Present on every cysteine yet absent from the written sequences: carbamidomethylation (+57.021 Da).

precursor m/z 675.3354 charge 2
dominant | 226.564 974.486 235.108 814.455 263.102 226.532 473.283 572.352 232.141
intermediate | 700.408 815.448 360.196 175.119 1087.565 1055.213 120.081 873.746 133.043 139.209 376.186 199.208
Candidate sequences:
1. DFICNQVLQGR, low
2. DFLCNQVLQGR, low
The sequence fits with Ile and with Leu.
Measured neutral mass: 1348.656 Da
Annotation (top candidate): 974.486 y_8, 235.108 a_2, 814.455 y_7, 263.102 b_2, 473.283 y_4, 572.352 y_5, 232.141 y_2, 700.408 y_6, 360.196 y_3, 175.119 y_1, 1087.565 y_9, 120.081 immonium F, 133.043 immonium C(cam), 376.186 b_3

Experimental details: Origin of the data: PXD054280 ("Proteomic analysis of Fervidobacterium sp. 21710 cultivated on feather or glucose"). Sample details: organism: Fervidobacterium sp; strain: DSM 21710; genome: CP126500. The proteins had been digested by trypsin. The instrument used was Orbitrap Exploris 480.